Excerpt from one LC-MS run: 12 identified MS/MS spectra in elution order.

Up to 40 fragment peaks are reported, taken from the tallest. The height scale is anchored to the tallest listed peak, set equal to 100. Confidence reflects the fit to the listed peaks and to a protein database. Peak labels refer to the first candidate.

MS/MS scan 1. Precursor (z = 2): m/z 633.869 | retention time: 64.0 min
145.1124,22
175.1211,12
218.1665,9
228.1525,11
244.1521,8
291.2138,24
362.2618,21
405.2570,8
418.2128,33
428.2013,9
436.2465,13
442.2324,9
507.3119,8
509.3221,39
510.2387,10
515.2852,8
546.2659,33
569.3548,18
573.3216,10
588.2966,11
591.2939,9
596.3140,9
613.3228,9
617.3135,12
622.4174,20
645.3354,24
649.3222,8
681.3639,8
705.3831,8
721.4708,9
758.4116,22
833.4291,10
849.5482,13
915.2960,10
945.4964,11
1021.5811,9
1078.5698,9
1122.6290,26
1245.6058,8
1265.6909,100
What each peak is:
291.2138 y1 +K[iTRAQ4plex]
509.3221 y3 +FA
721.4708 y5 +VL
849.5482 y6 +Q
1021.5811 y8 +GD
418.2128 b3 +[iTRAQ4plex]-TGD
546.2659 b4 +Q
645.3354 b5 +V
758.4116 b6 +L
Candidates:
* [iTRAQ4plex]-TGDQVLFAK[iTRAQ4plex] (99%)

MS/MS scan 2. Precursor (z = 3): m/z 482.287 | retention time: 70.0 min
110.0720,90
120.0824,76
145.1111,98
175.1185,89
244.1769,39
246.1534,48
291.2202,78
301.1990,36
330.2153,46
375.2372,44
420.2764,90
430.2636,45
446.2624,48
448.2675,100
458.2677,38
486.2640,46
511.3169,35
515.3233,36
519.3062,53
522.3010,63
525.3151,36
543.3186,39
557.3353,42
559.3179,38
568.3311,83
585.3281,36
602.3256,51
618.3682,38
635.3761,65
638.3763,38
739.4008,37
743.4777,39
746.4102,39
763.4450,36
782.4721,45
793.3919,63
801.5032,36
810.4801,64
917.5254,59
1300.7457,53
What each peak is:
175.1185 y1 +R
375.2372 y3 +LS
522.3010 y4 +F
635.3761 y5 +L
763.4450 y6 +Q
917.5254 y8 +GP
244.1769 b1 +[iTRAQ4plex]-V
810.4801 b6
618.3682 y5-NH3
746.4102 y6-NH3
511.3169 b3-NH3
568.3311 b4-NH3
782.4721 a6
120.0824 F immonium
Candidates:
* [iTRAQ4plex]-VQRGPQLFLSR (99%)

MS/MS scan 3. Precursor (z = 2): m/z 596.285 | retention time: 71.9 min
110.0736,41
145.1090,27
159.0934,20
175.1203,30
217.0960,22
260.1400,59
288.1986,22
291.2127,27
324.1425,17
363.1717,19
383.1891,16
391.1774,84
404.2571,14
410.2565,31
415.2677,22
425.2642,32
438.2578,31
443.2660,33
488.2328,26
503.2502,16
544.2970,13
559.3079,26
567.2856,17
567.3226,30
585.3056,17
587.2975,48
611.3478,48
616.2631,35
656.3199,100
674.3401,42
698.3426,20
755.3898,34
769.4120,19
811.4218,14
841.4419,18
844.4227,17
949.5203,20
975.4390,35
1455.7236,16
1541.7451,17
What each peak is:
260.1400 b1 +[iTRAQ4plex]-D
391.1774 b2 +M
488.2328 b3 +P
587.2975 b4 +V
674.3401 b5 +S
975.4390 b8 +VSD
656.3199 b5-H2O
755.3898 b6-H2O
559.3079 a4
145.1090 tag ion
Candidates:
* [iTRAQ4plex]-DMPVSVSDTP (99%)

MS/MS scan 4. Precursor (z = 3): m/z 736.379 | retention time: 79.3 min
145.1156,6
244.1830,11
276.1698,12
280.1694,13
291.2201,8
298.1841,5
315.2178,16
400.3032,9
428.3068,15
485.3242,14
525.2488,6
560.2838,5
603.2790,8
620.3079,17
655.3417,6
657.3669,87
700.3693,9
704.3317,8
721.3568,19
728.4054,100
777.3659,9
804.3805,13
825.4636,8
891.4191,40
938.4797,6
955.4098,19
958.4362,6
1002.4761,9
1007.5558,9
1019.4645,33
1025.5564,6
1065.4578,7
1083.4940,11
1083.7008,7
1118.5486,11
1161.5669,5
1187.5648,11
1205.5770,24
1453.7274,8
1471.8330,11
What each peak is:
276.1698 y2 +TR
620.3079 y5 +NTE
721.3568 y6 +T
955.4098 y8 +SM[Oxidation]
1083.4940 y9 +Q
244.1830 b1 +[iTRAQ4plex]-V
315.2178 b2 +A
428.3068 b3 +I
485.3242 b4 +G
657.3669 b6 +GD
728.4054 b7 +A
825.4636 b8 +P
1025.5564 b10 +IS
603.2790 y5-NH3
704.3317 y6-NH3
891.4191 y8-CH4SO
1065.4578 y9-H2O
1118.5486 y10-CH4SO
1007.5558 b10-H2O
400.3032 a3
Candidates:
* [iTRAQ4plex]-VAIGGDAPISVQSM[Oxidation]TNTETR (99%)

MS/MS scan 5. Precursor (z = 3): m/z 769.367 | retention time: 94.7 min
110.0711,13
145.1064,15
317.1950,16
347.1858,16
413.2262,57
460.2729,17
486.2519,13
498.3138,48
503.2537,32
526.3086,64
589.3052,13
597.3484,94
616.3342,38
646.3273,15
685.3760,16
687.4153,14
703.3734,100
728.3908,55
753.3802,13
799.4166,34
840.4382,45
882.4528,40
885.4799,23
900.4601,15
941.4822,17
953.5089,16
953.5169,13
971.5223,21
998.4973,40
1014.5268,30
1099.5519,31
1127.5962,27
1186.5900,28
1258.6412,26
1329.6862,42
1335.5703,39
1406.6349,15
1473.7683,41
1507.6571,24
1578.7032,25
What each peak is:
317.1950 y3 +AAR
503.2537 y5 +GE
616.3342 y6 +I
703.3734 y7 +S
840.4382 y8 +H
941.4822 y9 +T
998.4973 y10 +G
1099.5519 y11 +T
1186.5900 y12 +S
1335.5703 y13 +C[Methylthio]
1406.6349 y14 +A
1507.6571 y15 +T
1578.7032 y16 +A
413.2262 b3 +[iTRAQ4plex]-GPN
526.3086 b4 +I
597.3484 b5 +A
728.3908 b6 +M
799.4166 b7 +A
900.4601 b8 +T
971.5223 b9 +A
685.3760 y7-H2O
882.4528 b8-H2O
953.5089 b9-H2O
498.3138 a4
110.0711 H immonium
Candidates:
* [iTRAQ4plex]-GPNIAMATAC[Methylthio]STGTHSIGEAAR (99%)

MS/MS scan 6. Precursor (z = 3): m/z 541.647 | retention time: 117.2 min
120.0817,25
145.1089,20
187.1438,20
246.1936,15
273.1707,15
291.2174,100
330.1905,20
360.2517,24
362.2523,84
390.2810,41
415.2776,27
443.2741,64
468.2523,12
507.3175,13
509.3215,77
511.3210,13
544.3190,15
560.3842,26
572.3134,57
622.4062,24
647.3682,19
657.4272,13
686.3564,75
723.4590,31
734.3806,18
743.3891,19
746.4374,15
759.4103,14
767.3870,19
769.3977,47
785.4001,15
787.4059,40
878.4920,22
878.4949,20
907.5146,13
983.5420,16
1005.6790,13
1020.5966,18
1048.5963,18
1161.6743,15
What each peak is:
291.2174 y1 +K[iTRAQ4plex]
362.2523 y2 +A
509.3215 y3 +F
622.4062 y4 +L
723.4590 y5 +T
647.3682 y10++
273.1707 b1 +[iTRAQ4plex]-Q
330.1905 b2 +G
443.2741 b3 +L
572.3134 b4 +E
686.3564 b5 +N
787.4059 b6 +T
769.3977 b6-H2O
983.5420 b8-H2O
415.2776 a3
544.3190 a4
759.4103 a6
120.0817 F immonium
145.1089 tag ion
Candidates:
* [iTRAQ4plex]-QGLENTLTLFAK[iTRAQ4plex] (99%)

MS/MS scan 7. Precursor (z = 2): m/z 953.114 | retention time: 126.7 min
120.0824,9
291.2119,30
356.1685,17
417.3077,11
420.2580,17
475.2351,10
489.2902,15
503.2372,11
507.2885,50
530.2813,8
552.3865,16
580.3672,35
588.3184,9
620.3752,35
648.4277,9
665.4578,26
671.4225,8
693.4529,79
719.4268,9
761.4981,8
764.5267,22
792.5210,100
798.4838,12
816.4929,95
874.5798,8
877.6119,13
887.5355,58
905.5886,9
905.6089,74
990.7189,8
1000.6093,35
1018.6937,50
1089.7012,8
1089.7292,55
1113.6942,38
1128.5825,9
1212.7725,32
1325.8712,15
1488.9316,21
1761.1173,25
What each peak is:
291.2119 y1 +K[iTRAQ4plex]
420.2580 y2 +E
507.2885 y3 +S
620.3752 y4 +I
816.4929 y6 +PV
887.5355 y7 +A
1000.6093 y8 +L
1113.6942 y9 +L
1212.7725 y10 +V
1325.8712 y11 +L
1488.9316 y12 +Y
417.3077 b1 +[iTRAQ4plex]-K[iTRAQ4plex]
580.3672 b2 +Y
693.4529 b3 +L
792.5210 b4 +V
905.6089 b5 +L
1018.6937 b6 +L
1089.7292 b7 +A
798.4838 y6-H2O
665.4578 a3
764.5267 a4
877.6119 a5
Candidates:
* [iTRAQ4plex]-K[iTRAQ4plex]YLVLLAPVISEK[iTRAQ4plex] (99%)

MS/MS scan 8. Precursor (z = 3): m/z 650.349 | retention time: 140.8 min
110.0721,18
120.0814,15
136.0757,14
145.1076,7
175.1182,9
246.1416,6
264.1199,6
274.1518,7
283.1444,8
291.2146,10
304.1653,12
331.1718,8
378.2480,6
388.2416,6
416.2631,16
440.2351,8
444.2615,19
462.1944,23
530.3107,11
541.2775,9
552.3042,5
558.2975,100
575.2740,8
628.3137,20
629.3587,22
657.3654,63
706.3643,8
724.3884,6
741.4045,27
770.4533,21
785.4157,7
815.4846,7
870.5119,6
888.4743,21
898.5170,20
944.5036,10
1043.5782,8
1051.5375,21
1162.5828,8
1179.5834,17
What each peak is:
175.1182 y1 +R
440.2351 y4 +HGA
541.2775 y5 +T
628.3137 y6 +S
741.4045 y7 +I
888.4743 y8 +F
1051.5375 y9 +Y
1179.5834 y10 +Q
274.1518 b1 +[iTRAQ4plex]-E
331.1718 b2 +G
444.2615 b3 +L
558.2975 b4 +N
657.3654 b5 +V
770.4533 b6 +L
898.5170 b7 +Q
1162.5828 y10-NH3
1043.5782 b8-H2O
416.2631 a3
870.5119 a7
110.0721 H immonium
120.0814 F immonium
136.0757 Y immonium
145.1076 tag ion
Candidates:
* [iTRAQ4plex]-EGLNVLQYFISTHGAR (99%)

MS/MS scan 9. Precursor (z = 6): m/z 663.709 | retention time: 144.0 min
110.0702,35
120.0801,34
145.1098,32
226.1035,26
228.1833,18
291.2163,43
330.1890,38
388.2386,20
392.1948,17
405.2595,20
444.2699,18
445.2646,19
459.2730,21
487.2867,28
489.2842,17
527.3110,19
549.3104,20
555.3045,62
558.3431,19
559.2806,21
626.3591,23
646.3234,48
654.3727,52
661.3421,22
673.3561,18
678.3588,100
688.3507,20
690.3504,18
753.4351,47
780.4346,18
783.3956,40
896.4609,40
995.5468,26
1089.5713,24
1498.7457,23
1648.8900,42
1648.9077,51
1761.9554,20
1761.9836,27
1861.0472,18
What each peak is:
549.3104 y4
678.3588 y5 +E
1089.5713 y9
1761.9554 y14
330.1890 b2 +[iTRAQ4plex]-AN
555.3045 b4 +PQ
654.3727 b5 +V
753.4351 b6 +V
1648.9077 b13
1761.9836 b14 +I
1861.0472 b15 +V
661.3421 y5-NH3
527.3110 a4
444.2699 internal NK[iTRAQ4plex]G
459.2730 internal DK[iTRAQ4plex]A
110.0702 H immonium
120.0801 F immonium
145.1098 tag ion
Candidates:
* [iTRAQ4plex]-ANPQVVLHSNK[iTRAQ4plex]GDIVIELDVDK[iTRAQ4plex]APNTVENFLR (90%)

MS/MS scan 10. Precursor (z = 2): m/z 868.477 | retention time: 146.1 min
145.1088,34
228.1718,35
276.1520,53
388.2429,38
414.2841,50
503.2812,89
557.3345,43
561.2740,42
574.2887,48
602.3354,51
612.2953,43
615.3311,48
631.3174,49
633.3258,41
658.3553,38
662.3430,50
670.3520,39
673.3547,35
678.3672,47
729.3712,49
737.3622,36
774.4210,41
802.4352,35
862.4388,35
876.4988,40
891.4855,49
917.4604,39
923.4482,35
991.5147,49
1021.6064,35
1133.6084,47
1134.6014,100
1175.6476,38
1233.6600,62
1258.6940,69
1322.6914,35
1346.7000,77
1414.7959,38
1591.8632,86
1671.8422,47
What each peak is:
876.4988 y8
991.5147 y9 +D
1175.6476 y11 +AL
1322.6914 y12 +M[Oxidation]
414.2841 b3 +[iTRAQ4plex]-IGV
145.1088 tag ion
Candidates:
* [iTRAQ4plex]-IGVM[Oxidation]ALDASFSPVLR (90%)

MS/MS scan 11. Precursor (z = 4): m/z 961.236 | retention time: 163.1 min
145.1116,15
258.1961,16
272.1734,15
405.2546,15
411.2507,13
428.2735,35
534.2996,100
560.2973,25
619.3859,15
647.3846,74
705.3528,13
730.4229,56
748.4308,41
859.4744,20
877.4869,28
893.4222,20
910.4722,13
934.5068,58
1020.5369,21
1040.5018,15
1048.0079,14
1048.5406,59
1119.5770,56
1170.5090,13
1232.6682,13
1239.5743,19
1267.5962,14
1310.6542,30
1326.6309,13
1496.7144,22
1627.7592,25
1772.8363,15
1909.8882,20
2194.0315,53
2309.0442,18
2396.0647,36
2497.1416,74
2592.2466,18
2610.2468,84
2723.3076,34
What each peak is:
272.1734 y2 +PR
428.2735 y3 +R
1772.8363 y14
1909.8882 y15 +H
1048.0079 y17++ +GQ
2194.0315 y18 +V
2309.0442 y19 +D
2396.0647 y20 +S
2497.1416 y21 +T
2610.2468 y22 +I
2723.3076 y23 +I
258.1961 b1 +[iTRAQ4plex]-L
405.2546 b2 +F
534.2996 b3 +E
647.3846 b4 +L
748.4308 b5 +T
877.4869 b6 +E
934.5068 b7 +G
1048.5406 b8 +N
1119.5770 b9 +A
1232.6682 b10 +I
411.2507 y3-NH3
893.4222 y7-NH3
1040.5018 y8-NH3
1239.5743 y10-NH3
1496.7144 y12-NH3
1627.7592 y13-NH3
2592.2466 y22-H2O
730.4229 b5-H2O
859.4744 b6-H2O
Candidates:
* [iTRAQ4plex]-LFELTEGNAIITSDVGQHQMWAAQFYGFDRPR (99%)

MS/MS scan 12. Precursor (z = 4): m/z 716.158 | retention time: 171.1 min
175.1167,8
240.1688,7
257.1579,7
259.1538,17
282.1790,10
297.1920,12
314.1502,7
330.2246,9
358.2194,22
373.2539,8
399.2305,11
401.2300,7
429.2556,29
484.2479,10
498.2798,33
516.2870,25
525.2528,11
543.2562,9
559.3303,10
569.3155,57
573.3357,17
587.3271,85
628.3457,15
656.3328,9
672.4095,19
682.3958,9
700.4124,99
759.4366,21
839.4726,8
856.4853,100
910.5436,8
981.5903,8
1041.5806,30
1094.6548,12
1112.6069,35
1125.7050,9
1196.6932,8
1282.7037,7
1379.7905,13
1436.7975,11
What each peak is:
175.1167 y1 +R
373.2539 y3 +VV
573.3357 y5 +AE
672.4095 y6 +V
759.4366 y7 +S
856.4853 y8 +P
1041.5806 y10 +GQ
1112.6069 y11 +A
1282.7037 y13 +GI
1379.7905 y14 +P
1436.7975 y15 +G
259.1538 b1 +[iTRAQ4plex]-N
358.2194 b2 +V
429.2556 b3 +A
516.2870 b4 +S
587.3271 b5 +A
700.4124 b6 +L
910.5436 b8 +PI
981.5903 b9 +A
1094.6548 b10 +I
257.1579 y2-NH3
839.4726 y8-NH3
498.2798 b4-H2O
569.3155 b5-H2O
682.3958 b6-H2O
330.2246 a2
559.3303 a5
282.1790 internal ALP
543.2562 internal PSFGPG
Candidates:
* [iTRAQ4plex]-NVASALPIAIPSFGPGIAGQPSVAEVVR (99%)

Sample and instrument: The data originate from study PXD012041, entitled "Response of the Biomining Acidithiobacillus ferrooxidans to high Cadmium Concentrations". Origin (species): Acidithiobacillus ferrooxidans ATCC 53993. Conditions of this sample: strain: ATCC 53993; material: cells; itraq mix: control (114), adapted to 100 mM CdSO4 (115), 60 min shock in 75 mM CdSO4 (116). For digestion, trypsin was used. The instrument in this experiment was TripleTOF 5600.